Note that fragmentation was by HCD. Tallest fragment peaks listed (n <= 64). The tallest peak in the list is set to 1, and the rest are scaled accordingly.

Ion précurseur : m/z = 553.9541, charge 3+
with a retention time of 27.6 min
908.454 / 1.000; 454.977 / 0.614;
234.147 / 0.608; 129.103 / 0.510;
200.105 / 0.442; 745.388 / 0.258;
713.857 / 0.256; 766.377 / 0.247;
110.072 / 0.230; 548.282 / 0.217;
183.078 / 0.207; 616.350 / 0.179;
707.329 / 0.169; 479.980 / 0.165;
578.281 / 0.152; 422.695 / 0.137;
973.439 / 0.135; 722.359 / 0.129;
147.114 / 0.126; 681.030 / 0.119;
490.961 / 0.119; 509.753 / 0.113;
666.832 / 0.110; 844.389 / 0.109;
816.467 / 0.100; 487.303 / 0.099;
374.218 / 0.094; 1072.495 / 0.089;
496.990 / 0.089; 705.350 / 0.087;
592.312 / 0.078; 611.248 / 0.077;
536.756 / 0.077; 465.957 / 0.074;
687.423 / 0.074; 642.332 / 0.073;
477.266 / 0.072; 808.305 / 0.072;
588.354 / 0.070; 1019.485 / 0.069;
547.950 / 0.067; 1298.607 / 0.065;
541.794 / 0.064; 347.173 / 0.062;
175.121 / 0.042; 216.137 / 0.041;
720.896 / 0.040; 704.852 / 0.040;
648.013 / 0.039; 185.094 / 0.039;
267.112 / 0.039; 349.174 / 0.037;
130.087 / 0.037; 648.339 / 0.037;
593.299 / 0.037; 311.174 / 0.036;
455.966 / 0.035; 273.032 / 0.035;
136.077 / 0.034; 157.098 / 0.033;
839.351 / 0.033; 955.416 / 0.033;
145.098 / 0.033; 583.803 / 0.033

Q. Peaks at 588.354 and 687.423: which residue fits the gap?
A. The interval measures 99.069 and matches valine (V), residue mass 99.068.

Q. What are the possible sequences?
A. KAQFLVEHETQDSK, 99%

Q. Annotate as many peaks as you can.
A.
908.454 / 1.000 [?]; 454.977 / 0.614 [?];
234.147 / 0.608 [y2+]; 129.103 / 0.510 [y1-H2O+];
200.105 / 0.442 [internal AQ]; 745.388 / 0.258 [?];
713.857 / 0.256 [b12++]; 766.377 / 0.247 [y13++];
110.072 / 0.230 [imm H]; 548.282 / 0.217 [parent-NH3+++];
183.078 / 0.207 [?]; 616.350 / 0.179 [?];
707.329 / 0.169 [y6+]; 479.980 / 0.165 [?];
578.281 / 0.152 [y5+]; 422.695 / 0.137 [y7++];
973.439 / 0.135 [?]; 722.359 / 0.129 [?];
147.114 / 0.126 [y1+]; 681.030 / 0.119 [?];
490.961 / 0.119 [?]; 509.753 / 0.113 [?];
666.832 / 0.110 [y11++]; 844.389 / 0.109 [y7+];
816.467 / 0.100 [b7+]; 487.303 / 0.099 [?];
374.218 / 0.094 [?]; 1072.495 / 0.089 [y9+];
496.990 / 0.089 [?]; 705.350 / 0.087 [b12-NH3++];
592.312 / 0.078 [b10++]; 611.248 / 0.077 [?];
536.756 / 0.077 [y9++]; 465.957 / 0.074 [?];
687.423 / 0.074 [b6+]; 642.332 / 0.073 [?];
477.266 / 0.072 [b8++]; 808.305 / 0.072 [?];
588.354 / 0.070 [b5+]; 1019.485 / 0.069 [?];
547.950 / 0.067 [parent-H2O+++]; 1298.607 / 0.065 [?];
541.794 / 0.064 [b9++]; 347.173 / 0.062 [internal AQF];
175.121 / 0.042 [?]; 216.137 / 0.041 [y2-H2O+];
720.896 / 0.040 [?]; 704.852 / 0.040 [b12-H2O++];
648.013 / 0.039 [?]; 185.094 / 0.039 [?];
267.112 / 0.039 [internal EH]; 349.174 / 0.037 [y3+];
130.087 / 0.037 [y1-NH3+]; 648.339 / 0.037 [?];
593.299 / 0.037 [y10++]; 311.174 / 0.036 [b3-NH3+];
455.966 / 0.035 [?]; 273.032 / 0.035 [?];
136.077 / 0.034 [?]; 157.098 / 0.033 [?];
839.351 / 0.033 [?]; 955.416 / 0.033 [y8-H2O+];
145.098 / 0.033 [?]; 583.803 / 0.033 [b10-NH3++]

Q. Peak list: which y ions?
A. y1, y2, y3, y5, y6, y7, y9, y10, y11 and y13.

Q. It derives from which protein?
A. Protein tyrosine phosphatase domain-containing protein 1 (PTPDC1, A2A3K4), residues 556 to 569.

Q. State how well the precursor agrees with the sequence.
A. That is an error of +8.5 ppm, since the calculated m/z is 553.9494.